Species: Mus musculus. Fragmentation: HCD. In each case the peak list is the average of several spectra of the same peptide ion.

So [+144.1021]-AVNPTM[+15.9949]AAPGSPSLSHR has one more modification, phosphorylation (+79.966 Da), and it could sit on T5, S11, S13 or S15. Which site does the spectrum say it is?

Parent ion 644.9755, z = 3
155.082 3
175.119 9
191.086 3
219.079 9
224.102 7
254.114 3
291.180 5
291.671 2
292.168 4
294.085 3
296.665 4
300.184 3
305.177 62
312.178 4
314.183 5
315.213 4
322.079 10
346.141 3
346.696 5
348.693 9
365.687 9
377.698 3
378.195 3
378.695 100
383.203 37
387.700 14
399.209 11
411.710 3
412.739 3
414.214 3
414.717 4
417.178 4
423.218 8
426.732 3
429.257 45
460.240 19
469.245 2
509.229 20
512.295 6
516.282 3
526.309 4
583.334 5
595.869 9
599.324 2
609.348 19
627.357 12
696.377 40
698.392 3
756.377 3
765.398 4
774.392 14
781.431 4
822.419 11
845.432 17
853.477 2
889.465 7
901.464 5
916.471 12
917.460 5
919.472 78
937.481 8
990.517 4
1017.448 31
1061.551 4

The peptide is [+144.1021]-AVNPTM[+15.9949]AAPGS[+79.9663]PSLSHR; the site is S11. Agreement with y6 2+ at 348.693, y5 at 599.324 and y6 at 696.377 is found for S11 but not for S13. A fit to y6 2+ at 348.693, y3 at 399.209 and y6 at 696.377 is obtained with S11 and not with S15. S11 accounts for y9 2+ at 509.229, b7 at 845.432 and y9 at 1017.448, which T5 cannot do.

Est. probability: 99%
Labelled peaks: 919.472 -> y9-H3PO4 | 429.257 -> b3 | 696.377 -> y6 | 383.203 -> y7-H3PO4 2+ | 1017.448 -> y9 | 509.229 -> y9 2+ | 609.348 -> b5-H2O | 460.240 -> y9-H3PO4 2+ | 845.432 -> b7 | 774.392 -> b6 | 627.357 -> b5 | 916.471 -> b8 | 822.419 -> y8-H3PO4 | 399.209 -> y3 | 322.079 -> internal-PGS[+79.9663] | 348.693 -> y6 2+ | 219.079 -> internal-M[+15.9949]A | 175.119 -> y1 | 512.295 -> y4 | 917.460 -> b8 isotope | 526.309 -> b4 | 765.398 -> y7-H3PO4 | 315.213 -> b2 | 781.431 -> b7-CH4SO | 1061.551 -> y11-H3PO4 | 312.178 -> y2 | 417.178 -> internal-PTM[+15.9949]A | 990.517 -> y10-H3PO4 | 155.082 -> internal-PG | 756.377 -> b6-H2O | 411.710 -> y8-H3PO4 2+ | 191.086 -> internal-M[+15.9949]A-CO | 346.141 -> internal-PTM[+15.9949] | 599.324 -> y5